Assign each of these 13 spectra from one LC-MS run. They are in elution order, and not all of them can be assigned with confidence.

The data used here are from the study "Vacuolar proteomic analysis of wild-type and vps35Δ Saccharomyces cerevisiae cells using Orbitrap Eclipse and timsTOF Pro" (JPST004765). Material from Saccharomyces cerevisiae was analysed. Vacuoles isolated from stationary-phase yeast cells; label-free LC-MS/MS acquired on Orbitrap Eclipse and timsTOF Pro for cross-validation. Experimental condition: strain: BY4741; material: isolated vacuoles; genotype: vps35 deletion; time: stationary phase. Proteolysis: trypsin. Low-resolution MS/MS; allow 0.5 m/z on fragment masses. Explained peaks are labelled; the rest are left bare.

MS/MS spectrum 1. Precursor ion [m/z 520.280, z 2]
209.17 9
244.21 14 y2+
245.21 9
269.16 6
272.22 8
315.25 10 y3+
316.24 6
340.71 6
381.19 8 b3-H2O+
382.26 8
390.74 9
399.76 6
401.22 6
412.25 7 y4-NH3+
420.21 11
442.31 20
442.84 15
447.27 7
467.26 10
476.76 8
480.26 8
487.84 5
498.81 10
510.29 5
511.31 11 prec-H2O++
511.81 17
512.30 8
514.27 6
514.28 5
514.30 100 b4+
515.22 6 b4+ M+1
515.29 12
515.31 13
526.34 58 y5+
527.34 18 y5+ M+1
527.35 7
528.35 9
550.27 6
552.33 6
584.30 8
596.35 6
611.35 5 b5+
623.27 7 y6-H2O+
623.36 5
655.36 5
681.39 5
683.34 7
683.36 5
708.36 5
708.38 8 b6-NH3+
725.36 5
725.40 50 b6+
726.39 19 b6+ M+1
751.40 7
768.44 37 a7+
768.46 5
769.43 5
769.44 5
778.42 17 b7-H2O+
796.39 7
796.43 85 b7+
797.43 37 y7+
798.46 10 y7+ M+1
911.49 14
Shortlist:
  IERDPNAPK, probability 0.99
Order not shown by the fragments: I1-E2, R3-D4, P8-K9

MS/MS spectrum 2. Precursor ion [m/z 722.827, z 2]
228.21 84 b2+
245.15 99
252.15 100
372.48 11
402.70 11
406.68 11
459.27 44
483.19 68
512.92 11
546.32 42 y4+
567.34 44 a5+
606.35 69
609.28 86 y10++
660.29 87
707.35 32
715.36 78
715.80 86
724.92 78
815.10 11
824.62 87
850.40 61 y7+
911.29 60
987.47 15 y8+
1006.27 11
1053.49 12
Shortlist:
  KVDDHSGC[Carbamidomethyl]IEER, probability 0.90
Order not shown by the fragments: K1-V2, S6-C8, I9-R12

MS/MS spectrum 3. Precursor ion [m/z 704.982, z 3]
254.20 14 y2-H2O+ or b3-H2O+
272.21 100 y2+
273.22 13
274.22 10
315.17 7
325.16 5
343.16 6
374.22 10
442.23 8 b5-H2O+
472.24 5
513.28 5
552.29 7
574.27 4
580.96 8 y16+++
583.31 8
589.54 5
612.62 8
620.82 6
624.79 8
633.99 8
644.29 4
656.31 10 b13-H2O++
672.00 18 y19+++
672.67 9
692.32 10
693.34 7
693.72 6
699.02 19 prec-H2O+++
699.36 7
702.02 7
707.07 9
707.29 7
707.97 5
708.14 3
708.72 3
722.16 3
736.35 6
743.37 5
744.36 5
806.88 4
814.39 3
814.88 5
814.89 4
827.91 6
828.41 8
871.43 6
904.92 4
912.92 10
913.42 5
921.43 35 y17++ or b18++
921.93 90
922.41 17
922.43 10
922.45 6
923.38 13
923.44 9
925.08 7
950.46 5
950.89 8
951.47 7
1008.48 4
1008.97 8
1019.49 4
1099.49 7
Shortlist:
  VDGTSPADDHNYGGSRPDPR, probability 0.80
  anything else, probability 0.20

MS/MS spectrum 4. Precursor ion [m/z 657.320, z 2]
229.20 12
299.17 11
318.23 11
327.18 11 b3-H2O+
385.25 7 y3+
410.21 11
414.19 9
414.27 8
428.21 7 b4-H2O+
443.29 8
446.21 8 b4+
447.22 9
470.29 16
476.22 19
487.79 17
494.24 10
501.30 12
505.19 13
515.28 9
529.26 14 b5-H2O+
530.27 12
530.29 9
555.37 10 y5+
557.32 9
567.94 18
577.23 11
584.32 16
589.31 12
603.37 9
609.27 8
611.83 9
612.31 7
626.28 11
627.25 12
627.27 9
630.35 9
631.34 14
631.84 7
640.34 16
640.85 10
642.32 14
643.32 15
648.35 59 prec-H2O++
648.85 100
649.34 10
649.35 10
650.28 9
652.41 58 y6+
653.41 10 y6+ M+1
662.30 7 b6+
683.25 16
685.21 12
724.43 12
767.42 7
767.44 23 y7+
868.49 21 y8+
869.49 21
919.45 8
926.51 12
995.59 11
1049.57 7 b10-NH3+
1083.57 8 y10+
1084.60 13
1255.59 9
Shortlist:
  ETNTTDPLGHTK, probability 0.99
Order not shown by the fragments: E1-T2, N3-T4, L8-G9, H10-K12

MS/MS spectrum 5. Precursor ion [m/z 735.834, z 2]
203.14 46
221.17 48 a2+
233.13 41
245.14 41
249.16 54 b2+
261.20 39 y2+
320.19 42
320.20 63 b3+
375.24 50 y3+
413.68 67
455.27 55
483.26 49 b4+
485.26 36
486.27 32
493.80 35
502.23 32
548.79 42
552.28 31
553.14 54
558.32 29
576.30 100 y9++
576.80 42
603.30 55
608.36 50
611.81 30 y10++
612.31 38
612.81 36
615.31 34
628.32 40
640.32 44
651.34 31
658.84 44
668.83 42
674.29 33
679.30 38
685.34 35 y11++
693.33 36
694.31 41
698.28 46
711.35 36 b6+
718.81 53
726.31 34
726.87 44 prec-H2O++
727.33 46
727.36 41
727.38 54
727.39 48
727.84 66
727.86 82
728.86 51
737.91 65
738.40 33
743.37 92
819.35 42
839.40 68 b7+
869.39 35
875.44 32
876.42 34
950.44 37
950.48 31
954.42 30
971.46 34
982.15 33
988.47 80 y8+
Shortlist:
  TFAYNNQQENNK, probability 0.99
Order not shown by the fragments: Q8-E9, N11-K12

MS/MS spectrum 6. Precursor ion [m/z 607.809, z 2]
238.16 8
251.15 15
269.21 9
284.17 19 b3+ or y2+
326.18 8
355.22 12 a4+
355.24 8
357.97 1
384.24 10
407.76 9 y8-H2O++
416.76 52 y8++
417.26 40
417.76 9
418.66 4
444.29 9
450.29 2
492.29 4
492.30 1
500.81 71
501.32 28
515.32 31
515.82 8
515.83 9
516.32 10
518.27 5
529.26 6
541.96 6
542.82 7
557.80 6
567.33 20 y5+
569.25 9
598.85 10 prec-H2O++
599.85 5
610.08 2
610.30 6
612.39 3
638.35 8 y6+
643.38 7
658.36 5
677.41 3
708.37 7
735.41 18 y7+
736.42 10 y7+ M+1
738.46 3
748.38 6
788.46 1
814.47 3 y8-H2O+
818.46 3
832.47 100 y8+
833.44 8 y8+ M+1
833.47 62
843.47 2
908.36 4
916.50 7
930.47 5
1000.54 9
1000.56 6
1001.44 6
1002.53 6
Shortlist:
  DAPVPPAPEGHK, probability 0.90
Order not shown by the fragments: D1-V4, P8-K12

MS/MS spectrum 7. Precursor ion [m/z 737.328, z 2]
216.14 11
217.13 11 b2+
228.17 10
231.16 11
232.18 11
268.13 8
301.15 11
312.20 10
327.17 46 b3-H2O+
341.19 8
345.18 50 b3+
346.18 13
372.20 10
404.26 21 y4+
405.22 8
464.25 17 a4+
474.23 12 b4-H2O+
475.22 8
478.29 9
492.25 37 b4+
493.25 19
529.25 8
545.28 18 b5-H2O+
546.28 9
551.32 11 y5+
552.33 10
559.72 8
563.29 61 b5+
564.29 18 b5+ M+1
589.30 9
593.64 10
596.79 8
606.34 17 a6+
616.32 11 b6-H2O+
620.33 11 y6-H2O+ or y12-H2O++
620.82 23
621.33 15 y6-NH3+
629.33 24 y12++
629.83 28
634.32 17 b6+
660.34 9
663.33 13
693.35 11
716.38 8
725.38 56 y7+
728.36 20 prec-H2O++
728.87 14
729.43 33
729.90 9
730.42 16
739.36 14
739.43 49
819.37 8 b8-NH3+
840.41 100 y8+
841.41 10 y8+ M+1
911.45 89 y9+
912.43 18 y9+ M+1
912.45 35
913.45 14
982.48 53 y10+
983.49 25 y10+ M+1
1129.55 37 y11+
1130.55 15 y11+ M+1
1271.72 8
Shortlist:
  DTQFAADSSFGEAK, probability 0.99
Order not shown by the fragments: D1-T2, G11-K14

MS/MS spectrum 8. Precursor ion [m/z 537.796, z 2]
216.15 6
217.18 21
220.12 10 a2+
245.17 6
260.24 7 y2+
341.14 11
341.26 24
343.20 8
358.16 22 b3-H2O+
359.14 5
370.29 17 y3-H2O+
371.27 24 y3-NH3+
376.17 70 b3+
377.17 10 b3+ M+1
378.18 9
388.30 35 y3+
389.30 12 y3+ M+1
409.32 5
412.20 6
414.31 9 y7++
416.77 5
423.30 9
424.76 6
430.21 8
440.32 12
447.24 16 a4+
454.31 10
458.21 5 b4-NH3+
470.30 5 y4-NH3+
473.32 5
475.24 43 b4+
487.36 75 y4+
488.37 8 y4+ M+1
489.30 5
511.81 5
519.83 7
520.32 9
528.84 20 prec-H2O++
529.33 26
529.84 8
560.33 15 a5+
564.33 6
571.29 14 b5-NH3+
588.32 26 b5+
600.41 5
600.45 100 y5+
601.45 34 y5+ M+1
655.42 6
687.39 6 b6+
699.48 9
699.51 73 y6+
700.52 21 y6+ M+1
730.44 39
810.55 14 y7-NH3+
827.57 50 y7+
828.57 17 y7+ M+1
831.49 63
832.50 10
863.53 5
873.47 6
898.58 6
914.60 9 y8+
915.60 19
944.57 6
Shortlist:
  C[Carbamidomethyl]SQVLVQIK, probability 0.90
Order not shown by the fragments: I8-K9

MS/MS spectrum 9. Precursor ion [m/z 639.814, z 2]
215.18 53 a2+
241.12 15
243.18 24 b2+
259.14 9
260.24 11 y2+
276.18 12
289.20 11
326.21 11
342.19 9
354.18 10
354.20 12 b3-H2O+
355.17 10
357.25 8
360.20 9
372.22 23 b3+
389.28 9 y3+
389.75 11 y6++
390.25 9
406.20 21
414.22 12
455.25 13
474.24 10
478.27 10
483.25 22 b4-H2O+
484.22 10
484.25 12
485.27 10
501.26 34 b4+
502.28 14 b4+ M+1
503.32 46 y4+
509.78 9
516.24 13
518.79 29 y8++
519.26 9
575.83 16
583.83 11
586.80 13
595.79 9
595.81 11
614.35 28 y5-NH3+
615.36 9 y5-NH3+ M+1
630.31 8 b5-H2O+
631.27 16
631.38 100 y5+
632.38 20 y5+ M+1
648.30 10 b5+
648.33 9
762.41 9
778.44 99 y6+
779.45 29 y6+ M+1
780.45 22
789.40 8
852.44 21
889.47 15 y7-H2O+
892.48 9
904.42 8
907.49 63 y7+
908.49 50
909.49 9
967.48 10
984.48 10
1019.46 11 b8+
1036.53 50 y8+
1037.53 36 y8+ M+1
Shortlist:
  ELEEFQNEIK, probability 0.99
Order not shown by the fragments: E1-L2, I9-K10

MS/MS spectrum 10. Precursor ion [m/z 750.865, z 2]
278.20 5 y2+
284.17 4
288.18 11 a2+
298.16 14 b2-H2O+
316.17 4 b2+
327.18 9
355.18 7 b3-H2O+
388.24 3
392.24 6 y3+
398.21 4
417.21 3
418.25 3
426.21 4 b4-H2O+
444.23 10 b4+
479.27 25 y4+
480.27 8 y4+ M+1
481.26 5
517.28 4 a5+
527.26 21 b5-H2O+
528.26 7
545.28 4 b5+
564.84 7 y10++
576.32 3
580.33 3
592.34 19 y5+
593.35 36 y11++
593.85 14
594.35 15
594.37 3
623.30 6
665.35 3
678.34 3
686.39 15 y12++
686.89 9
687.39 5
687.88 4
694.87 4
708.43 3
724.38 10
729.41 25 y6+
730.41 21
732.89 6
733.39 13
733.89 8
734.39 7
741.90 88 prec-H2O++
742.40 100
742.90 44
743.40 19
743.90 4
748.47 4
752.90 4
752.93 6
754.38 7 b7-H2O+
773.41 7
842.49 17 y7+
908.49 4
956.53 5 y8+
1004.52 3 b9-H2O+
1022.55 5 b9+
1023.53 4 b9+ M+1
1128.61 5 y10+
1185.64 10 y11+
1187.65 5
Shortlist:
  EWGATNLHLSNMK, probability 0.99
Order not shown by the fragments: M12-K13

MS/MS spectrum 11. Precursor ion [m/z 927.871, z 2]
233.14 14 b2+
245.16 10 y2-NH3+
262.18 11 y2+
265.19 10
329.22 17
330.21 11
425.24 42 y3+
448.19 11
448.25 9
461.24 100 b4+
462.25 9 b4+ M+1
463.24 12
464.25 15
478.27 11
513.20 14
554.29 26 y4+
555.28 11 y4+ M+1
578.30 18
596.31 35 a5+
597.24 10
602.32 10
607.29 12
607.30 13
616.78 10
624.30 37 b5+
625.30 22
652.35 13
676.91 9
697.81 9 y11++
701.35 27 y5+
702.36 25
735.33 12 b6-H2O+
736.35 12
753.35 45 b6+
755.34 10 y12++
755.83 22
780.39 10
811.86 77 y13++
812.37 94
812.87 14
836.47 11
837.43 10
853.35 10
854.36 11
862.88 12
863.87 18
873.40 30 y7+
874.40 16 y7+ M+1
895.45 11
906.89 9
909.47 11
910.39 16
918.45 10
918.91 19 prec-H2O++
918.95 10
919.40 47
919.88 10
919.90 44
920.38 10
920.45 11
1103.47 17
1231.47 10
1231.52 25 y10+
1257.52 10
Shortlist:
  MTIDYENDGDFEYDK, probability 0.99
Order not shown by the fragments: M1-T2, N7-D8, G9-D10, D14-K15

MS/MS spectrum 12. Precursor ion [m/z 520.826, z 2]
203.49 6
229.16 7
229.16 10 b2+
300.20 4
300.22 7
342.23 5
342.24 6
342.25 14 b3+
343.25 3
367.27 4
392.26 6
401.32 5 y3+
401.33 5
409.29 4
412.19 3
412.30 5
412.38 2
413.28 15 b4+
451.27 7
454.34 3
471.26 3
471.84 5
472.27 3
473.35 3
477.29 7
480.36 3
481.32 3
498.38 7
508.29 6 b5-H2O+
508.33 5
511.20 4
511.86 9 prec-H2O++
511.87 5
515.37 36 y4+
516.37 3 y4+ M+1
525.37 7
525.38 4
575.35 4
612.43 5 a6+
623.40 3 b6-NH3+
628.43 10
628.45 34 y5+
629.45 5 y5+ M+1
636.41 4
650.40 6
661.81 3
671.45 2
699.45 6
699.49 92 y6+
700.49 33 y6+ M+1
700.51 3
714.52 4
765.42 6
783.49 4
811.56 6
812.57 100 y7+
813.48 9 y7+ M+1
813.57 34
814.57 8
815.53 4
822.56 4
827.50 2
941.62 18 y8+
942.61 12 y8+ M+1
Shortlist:
  VELAINLIR, probability 0.99
Order not shown by the fragments: L7-R9

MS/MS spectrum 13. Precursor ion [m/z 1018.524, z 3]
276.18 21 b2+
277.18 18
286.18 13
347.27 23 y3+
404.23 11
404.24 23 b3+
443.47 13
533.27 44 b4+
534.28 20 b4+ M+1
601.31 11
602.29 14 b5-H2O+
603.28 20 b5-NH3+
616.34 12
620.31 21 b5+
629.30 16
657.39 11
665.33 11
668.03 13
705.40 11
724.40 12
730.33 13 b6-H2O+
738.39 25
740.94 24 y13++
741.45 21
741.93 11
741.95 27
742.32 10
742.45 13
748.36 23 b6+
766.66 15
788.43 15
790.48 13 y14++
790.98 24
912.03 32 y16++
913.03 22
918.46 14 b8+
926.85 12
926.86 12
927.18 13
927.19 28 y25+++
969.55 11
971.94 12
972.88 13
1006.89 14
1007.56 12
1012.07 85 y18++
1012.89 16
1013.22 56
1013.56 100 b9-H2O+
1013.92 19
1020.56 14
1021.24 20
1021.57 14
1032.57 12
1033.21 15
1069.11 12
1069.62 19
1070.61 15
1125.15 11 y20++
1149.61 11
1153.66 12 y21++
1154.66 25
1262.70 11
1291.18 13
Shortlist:
  FQQESQGLIAEGWVPSTELIHLQDSLK, probability 0.99
Order not shown by the fragments: F1-Q2, A10-E11, G12-W13, P15-D24, S25-K27